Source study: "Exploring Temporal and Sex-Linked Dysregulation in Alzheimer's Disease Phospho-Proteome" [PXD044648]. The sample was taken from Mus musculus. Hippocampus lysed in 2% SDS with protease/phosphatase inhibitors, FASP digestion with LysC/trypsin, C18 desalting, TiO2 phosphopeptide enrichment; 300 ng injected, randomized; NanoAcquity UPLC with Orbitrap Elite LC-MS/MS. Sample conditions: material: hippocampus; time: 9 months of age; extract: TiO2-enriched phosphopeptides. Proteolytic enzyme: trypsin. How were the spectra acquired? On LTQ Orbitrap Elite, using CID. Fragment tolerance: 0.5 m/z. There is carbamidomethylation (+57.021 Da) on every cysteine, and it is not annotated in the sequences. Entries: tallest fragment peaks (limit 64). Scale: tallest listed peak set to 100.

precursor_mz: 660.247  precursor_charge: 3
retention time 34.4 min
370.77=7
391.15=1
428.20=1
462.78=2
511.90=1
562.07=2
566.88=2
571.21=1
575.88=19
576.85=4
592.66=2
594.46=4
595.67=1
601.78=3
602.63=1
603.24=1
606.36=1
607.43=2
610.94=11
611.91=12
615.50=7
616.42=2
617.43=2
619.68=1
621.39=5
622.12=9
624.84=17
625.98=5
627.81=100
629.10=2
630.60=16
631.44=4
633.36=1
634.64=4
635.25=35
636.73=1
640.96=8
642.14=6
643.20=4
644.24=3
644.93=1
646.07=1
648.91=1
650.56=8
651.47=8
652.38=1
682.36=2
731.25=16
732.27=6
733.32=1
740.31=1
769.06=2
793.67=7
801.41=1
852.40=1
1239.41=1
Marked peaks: {"370.77": "y6^2", "624.84": "y10^2", "731.25": "b6", "462.78": "y8-H3PO4^2", "575.88": "y10-H3PO4^2 or y15-H3PO4^3", "611.91": "b15^3 or b10-NH3^2", "627.81": "precursor-H3PO4^3", "732.27": "b6 iso1"}
Rank 1: RSNEEDPES[+79.9663]DPDDHEK (confidence 99%)
Modifications: phosphorylation on S9; Elemental formula: C74H112N23O39P; Calculated mass: 1977.7225 Da; Bonds covered: 2 of 15; Taxon: Mus musculus; Measured neutral mass: 1977.719 Da